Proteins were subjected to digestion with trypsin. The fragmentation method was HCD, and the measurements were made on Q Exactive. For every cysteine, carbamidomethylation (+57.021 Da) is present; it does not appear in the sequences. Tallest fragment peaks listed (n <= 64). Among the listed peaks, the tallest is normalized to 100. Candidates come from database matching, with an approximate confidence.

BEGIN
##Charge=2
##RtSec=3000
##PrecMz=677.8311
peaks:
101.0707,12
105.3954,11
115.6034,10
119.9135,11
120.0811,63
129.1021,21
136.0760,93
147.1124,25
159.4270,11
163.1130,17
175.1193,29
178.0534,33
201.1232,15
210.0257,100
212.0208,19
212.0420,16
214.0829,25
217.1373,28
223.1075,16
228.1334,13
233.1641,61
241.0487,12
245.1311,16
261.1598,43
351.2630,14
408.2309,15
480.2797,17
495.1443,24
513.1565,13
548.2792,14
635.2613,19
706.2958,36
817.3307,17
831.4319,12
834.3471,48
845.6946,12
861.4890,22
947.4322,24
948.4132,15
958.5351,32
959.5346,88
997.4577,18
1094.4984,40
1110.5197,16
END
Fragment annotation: 175.1193 (y_1), 635.2613 (y_5), 706.2958 (y_6), 834.3471 (y_7), 947.4322 (y_8), 1094.4984 (y_9), 261.1598 (b_2), 408.2309 (b_3), 817.3307 (y_7-NH3), 233.1641 (a_2), 101.0707 (Imm-Q), 120.0811 (Imm-F)
Matches:
1. LFFIQACQGDR	0.99
Backbone bonds with an ion: 6 of 10 | Order taken from the database: L1-F2, C7-D10